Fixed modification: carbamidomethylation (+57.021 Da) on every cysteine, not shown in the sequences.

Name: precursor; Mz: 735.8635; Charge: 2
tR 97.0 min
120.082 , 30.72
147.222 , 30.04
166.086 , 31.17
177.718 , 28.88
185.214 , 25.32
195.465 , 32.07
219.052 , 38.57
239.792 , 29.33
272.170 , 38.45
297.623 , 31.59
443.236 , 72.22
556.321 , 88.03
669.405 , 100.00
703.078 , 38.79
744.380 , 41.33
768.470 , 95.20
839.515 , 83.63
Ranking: {"EDDGNTAVIIGNPR": 0.90}
Modified residues: none
Calculated monoisotopic mass: 1469.7110 Da
Backbone bonds with an ion: 6 of 13
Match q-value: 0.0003
Species: Physcomitrium patens
Precursor neutral mass: 1469.712 Da
Residues whose order the peaks leave open: E1-T6, G11-N12, P13-R14
Fragment assignments:
120.082 , 30.72 = ?
147.222 , 30.04 = ?
166.086 , 31.17 = ?
177.718 , 28.88 = ?
185.214 , 25.32 = ?
195.465 , 32.07 = ?
219.052 , 38.57 = ?
239.792 , 29.33 = ?
272.170 , 38.45 = y2
297.623 , 31.59 = ?
443.236 , 72.22 = y4
556.321 , 88.03 = y5
669.405 , 100.00 = y6
703.078 , 38.79 = ?
744.380 , 41.33 = ?
768.470 , 95.20 = y7
839.515 , 83.63 = y8

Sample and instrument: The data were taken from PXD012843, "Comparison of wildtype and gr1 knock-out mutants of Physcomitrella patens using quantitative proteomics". The biological source of the sample is Physcomitrium patens. Experimental condition: material: protonema; treatment: high light; time: 1 h; mixed genotypes: wild type background (plastid roGFP2 sensor line) and gr1 knockout. Peptides were produced with trypsin as the protease. The instrument was Q Exactive, and the fragmentation method was HCD.